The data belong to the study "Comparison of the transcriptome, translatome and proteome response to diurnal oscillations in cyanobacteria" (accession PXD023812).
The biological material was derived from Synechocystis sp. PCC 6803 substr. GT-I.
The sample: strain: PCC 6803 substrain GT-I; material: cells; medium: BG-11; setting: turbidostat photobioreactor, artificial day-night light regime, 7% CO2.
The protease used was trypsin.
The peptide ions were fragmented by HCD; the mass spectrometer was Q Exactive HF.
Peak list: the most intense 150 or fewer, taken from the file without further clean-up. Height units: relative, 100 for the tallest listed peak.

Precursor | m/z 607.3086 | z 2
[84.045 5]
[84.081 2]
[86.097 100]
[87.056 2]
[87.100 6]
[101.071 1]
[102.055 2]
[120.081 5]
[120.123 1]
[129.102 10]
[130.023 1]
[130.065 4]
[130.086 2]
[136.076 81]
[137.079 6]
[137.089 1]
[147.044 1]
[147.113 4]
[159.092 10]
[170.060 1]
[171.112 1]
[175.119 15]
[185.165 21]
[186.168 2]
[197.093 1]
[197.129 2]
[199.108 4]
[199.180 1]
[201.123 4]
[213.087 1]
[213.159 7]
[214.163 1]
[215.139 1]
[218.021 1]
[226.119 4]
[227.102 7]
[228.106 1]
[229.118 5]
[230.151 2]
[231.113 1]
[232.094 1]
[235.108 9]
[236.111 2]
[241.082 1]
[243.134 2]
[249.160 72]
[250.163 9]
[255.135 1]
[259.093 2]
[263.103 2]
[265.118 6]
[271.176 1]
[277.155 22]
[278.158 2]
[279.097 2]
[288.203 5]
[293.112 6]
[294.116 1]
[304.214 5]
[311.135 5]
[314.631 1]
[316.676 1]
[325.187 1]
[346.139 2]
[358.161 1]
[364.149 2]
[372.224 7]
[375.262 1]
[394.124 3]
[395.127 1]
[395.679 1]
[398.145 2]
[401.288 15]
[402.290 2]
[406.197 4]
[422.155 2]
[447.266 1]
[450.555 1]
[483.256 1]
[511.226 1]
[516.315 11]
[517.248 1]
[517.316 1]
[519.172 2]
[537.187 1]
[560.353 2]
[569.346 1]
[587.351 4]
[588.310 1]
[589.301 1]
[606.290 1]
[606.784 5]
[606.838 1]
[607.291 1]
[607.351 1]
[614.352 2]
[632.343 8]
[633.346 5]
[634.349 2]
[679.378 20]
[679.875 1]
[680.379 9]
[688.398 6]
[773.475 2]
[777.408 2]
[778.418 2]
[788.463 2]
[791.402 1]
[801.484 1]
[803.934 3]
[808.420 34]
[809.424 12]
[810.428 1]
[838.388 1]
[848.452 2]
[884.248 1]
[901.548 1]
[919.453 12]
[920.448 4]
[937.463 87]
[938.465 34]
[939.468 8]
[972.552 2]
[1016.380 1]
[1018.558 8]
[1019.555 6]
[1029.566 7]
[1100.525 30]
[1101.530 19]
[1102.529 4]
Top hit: IYEEYDLLR
Conf.: 0.99
Other possibilities: none
Modifications: none
Molecular formula: C56H84N12O18
Precursor error: -0.0 ppm
Share of listed intensity explained: 73%
Bond coverage: 8 of 8
From protein: Sll0023 protein (sll0023, Q55658)
Location: 185-193
Organism: Synechocystis sp.
Observed mass: 1212.603 Da
Stretches of unproven order: none
Peak assignments: 84.045 [E-H2O immonium], 86.097 [L/I immonium], 87.100 [L/I immonium 13C], 102.055 [E immonium], 136.076 [Y immonium], 137.079 [Y immonium 13C], 175.119 [y1], 201.123 [int. DL-CO], 229.118 [int. DL], 241.082 [int. EE-H2O], 249.160 [a2], 250.163 [a2 13C], 259.093 [int. EE], 265.118 [int. YE-CO], 271.176 [y2-NH3], 277.155 [b2], 278.158 [b2 13C], 279.097 [int. YD], 288.203 [y2], 293.112 [int. YE], 294.116 [int. YE 13C], 401.288 [y3], 402.290 [y3 13C], 406.197 [b3], 422.155 [int. YEE], 516.315 [y4], 517.316 [y4 13C], 679.378 [y5], 680.379 [y5 13C], 808.420 [y6], 809.424 [y6 13C], 810.428 [y6 13C2], 919.453 [y7-H2O], 920.448 [y7-H2O 13C], 937.463 [y7], 938.465 [y7 13C], 939.468 [y7 13C2], 1100.525 [y8], 1101.530 [y8 13C], 1102.529 [y8 13C2]